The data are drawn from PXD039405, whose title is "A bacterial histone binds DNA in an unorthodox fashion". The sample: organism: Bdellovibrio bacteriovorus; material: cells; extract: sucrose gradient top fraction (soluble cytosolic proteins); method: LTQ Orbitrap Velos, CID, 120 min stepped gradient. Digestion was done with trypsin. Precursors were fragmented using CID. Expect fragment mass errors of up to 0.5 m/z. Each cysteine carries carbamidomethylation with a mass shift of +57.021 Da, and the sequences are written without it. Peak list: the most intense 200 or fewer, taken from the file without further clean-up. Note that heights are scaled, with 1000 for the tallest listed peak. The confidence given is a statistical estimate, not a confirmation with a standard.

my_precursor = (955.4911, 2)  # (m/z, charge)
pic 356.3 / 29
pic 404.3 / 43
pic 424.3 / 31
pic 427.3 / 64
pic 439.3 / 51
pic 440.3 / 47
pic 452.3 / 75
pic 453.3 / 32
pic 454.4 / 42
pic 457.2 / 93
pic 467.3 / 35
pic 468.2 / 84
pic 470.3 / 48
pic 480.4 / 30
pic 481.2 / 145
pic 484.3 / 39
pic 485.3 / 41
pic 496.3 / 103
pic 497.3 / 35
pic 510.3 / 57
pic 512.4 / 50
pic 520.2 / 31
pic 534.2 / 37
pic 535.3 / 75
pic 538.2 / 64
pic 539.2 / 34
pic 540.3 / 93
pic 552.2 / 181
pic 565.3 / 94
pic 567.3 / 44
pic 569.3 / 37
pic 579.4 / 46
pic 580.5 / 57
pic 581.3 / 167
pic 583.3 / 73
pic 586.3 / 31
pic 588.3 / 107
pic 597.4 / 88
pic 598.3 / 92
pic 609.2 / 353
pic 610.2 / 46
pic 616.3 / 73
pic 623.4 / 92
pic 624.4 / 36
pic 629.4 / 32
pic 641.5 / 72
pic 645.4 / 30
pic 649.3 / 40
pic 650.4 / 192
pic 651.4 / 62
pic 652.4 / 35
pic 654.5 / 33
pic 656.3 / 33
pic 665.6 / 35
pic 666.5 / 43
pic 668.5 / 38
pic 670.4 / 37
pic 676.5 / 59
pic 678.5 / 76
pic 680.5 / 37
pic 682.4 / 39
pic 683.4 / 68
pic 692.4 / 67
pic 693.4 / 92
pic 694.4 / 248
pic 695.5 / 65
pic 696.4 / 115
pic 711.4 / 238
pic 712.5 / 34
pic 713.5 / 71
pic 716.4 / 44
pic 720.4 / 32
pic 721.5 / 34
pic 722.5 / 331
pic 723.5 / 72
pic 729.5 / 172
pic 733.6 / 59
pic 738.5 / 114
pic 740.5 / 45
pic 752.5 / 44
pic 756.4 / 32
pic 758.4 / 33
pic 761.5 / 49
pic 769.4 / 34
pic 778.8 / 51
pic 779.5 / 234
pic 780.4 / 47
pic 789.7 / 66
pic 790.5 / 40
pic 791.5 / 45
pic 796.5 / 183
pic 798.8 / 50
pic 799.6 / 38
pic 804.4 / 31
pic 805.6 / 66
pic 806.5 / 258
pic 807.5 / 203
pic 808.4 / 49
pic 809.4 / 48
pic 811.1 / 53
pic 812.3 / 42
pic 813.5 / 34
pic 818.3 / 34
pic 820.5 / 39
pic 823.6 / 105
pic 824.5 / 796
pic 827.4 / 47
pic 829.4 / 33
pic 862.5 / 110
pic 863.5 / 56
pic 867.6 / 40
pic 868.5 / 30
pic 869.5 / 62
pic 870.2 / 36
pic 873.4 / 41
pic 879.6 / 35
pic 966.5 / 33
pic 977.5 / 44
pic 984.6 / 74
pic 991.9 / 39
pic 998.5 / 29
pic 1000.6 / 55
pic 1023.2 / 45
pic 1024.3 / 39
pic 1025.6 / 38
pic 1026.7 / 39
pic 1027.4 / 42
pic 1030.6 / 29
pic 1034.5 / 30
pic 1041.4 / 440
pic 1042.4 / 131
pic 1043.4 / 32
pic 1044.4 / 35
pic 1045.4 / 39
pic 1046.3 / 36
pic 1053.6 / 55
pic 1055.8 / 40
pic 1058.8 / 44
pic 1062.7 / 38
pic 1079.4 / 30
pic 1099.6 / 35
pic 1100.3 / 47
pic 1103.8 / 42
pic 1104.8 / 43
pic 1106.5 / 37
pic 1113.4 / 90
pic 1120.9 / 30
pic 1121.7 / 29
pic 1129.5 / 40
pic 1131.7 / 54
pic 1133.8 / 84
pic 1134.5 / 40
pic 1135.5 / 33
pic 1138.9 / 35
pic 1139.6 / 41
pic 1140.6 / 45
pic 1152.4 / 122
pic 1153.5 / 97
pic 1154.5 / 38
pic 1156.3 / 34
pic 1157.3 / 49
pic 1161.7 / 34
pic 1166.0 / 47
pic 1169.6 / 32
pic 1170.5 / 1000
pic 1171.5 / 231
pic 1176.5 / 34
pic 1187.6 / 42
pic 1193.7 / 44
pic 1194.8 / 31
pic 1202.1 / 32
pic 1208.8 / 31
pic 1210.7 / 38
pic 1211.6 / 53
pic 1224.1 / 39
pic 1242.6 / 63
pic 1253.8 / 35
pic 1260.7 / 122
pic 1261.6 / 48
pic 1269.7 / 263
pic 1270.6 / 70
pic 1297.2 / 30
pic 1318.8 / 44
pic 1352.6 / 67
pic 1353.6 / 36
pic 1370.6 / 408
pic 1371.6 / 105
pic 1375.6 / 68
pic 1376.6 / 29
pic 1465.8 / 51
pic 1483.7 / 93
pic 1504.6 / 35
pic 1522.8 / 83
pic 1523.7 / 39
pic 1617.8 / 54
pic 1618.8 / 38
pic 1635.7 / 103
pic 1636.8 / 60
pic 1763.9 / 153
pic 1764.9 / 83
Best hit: ALELLTVEDFEDM(ox)IKK - 99%
Theoretical neutral mass: 1908.9754 Da
Intensity explained: 36%
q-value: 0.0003
From protein: Heat-shock protein Hsp33 (B9G79_12500, A0A1Z3NA44)
Species: Bdellovibrio bacteriovorus
Measured neutral mass: 1908.968 Da
Residues the ladder does not order: A1-L4
Fragment assignments:
535.3: y4
650.4: y5
779.5: y6
1041.4: y8
1170.5: y9
1269.7: y10
1370.6: y11
1483.7: y12
427.3: b4
540.3: b5
641.5: b6
740.5: b7
869.5: b8
984.6: b9
1131.7: b10
1260.7: b11
1375.6: b12
1522.8: b13
1635.7: b14
1763.9: b15
1152.4: y9-H2O
1352.6: y11-H2O
623.4: b6-H2O
722.5: b7-H2O
966.5: b9-H2O
1617.8: b14-H2O
624.4: b6-H2O 13C
651.4: y5 13C
723.5: b7-H2O 13C
780.4: y6 13C
1042.4: y8 13C
1153.5: y9-H2O 13C
1171.5: y9 13C
1261.6: b11 13C
1270.6: y10 13C
1371.6: y11 13C
1376.6: b12 13C
1523.7: b13 13C
1618.8: b14-H2O 13C
1636.8: b14 13C
1764.9: b15 13C